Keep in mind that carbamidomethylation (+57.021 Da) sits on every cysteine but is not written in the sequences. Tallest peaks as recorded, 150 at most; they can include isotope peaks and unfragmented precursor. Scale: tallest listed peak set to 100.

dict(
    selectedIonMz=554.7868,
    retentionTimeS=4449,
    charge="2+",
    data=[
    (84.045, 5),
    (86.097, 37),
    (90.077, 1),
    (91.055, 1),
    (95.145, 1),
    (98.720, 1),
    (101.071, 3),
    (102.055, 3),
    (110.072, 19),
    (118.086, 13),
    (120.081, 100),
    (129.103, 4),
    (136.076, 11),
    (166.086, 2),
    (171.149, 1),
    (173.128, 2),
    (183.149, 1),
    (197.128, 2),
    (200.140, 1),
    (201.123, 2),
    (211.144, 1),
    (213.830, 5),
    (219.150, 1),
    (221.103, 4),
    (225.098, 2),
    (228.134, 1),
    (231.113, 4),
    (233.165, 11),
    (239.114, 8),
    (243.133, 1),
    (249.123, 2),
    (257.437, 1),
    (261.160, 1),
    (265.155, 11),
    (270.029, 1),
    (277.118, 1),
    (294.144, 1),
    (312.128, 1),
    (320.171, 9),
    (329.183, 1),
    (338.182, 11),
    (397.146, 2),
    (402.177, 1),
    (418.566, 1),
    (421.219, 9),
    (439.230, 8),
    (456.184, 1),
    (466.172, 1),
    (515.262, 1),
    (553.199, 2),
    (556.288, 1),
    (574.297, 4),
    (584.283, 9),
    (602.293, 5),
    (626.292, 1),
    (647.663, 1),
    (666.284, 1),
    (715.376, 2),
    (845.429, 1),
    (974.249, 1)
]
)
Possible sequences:
1. SIHTYIEFV: firm, 99%
PTMs: none; Formula: C53H77N11O15; Explained intensity: 81%; Cleavages seen: 7 of 8; Neutral mass: 1107.559 Da; Termini: one end was not made by the enzyme
Peaks accounted for: 118.086 [y1]; 265.155 [y2]; 201.123 [b2]; 338.182 [b3]; 439.230 [b4]; 602.293 [b5]; 715.376 [b6]; 320.171 [b3-H2O]; 421.219 [b4-H2O]; 584.283 [b5-H2O]; 173.128 [a2]; 574.297 [a5]; 221.103 [HT-H2O internal]; 239.114 [HT internal]; 243.133 [IE internal]; 249.123 [EF-CO internal]; 277.118 [EF internal]; 402.177 [HTY internal]; 515.262 [IHTY internal]; 84.045 [immonium E-H2O]; 86.097 [immonium L/I]; 102.055 [immonium E]; 110.072 [immonium H]; 120.081 [immonium F]; 136.076 [immonium Y]

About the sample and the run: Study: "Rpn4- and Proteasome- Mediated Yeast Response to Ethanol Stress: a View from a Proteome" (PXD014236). The sample analysed here came from Saccharomyces cerevisiae. Sample conditions: medium: YPD. Digestion was done with trypsin. Instrument: Q Exactive HF.